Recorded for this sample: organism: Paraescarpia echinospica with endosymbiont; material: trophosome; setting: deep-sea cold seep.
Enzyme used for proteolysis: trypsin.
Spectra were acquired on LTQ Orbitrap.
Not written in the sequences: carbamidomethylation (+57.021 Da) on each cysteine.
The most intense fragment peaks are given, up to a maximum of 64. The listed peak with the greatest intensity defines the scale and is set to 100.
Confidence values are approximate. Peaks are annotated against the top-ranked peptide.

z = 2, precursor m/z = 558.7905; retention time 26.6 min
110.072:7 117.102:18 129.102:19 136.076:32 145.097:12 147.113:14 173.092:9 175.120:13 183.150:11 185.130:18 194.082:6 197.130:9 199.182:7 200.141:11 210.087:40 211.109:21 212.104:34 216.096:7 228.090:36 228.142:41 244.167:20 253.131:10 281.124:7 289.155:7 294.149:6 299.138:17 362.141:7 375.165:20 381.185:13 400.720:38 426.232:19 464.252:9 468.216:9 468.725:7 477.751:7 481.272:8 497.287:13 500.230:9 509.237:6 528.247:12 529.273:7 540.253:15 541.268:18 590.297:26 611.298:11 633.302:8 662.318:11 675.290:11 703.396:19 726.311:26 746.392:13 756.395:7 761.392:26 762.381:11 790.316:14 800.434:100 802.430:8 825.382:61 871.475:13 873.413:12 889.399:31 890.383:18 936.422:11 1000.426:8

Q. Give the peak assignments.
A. 129.102 -> y(1)-18; 147.113 -> y(1); 244.167 -> y(2); 299.138 -> b(4)-18; 400.720 -> y(7)^2; 426.232 -> PLSQ internal; 590.297 -> y(5); 800.434 -> y(7); 871.475 -> y(8); 873.413 -> b(9)

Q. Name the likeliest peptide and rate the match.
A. GSTAPLSQMPK (confidence 98%)